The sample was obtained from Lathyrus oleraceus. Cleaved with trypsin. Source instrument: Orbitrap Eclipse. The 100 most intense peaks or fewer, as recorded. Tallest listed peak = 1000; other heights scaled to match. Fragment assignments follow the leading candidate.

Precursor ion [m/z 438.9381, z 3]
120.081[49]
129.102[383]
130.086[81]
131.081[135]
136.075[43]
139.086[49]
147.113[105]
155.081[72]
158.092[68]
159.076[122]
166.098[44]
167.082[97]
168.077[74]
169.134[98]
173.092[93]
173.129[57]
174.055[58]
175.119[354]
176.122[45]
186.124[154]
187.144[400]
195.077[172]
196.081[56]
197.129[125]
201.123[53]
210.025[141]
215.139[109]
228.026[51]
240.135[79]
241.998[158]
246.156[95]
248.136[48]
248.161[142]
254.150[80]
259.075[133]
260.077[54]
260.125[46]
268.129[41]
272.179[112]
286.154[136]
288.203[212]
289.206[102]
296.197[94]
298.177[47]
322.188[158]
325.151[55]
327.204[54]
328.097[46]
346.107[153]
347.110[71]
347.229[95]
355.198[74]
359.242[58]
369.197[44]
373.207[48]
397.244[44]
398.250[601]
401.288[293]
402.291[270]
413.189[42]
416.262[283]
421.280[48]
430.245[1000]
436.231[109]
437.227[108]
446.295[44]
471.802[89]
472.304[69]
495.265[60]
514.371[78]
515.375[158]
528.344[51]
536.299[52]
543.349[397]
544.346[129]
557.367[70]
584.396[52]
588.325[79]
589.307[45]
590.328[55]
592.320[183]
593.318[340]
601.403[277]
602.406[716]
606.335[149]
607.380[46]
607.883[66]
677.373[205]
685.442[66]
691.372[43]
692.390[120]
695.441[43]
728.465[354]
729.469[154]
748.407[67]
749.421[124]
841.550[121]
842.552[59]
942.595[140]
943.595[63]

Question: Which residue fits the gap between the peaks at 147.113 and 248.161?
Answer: Measured gap 101.048 versus residue mass 101.048: a match to threonine (T).

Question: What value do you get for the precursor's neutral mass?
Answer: 1313.792 Da, where the mass equals 3 times (m/z − 1.00728).

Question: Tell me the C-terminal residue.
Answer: Lysine [K].

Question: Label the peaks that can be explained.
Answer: y(1) +K = 147.113; y(2) +T = 248.161; y(3) +V = 347.229; y(4) +V = 446.295; y(5) +P = 543.349; y(5)^2+ = 272.179; y(7) +GK = 728.465; y(8) +I = 841.550; y(8)^2+ = 421.280; y(9) +T = 942.595; y(9)^2+ = 471.802; y(10)^2+ +L = 528.344; y(12)^2+ +GT = 607.380; b(2) +TG = 159.076; b(3) +T = 260.125; b(4) +L = 373.207; y(1)-18 = 129.102; y(1)-17 = 130.086; y(4)-17^2+ = 215.139; b(4)-18 = 355.198; a(2) = 131.081; y(9)^2+ iso1 = 472.304; y(12)^2+ iso1 = 607.883; y(7) iso1 = 729.469; y(8) iso1 = 842.552; y(9) iso1 = 943.595

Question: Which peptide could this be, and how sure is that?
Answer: TGTLTIGKPVVTK - 0.99

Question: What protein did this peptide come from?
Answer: Polyamine N-acetyltransferase 1 (KIW84_072501, A0A9D4VMG0, Pisum sativum), residues 587 to 599.

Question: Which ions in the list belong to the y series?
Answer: y1, y2, y3, y4, y5, y7, y8, y9, y10 and y12.

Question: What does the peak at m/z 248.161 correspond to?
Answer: That's y(2) at m/z 248.161, in other words the last 2 residues (TK), charge 1+.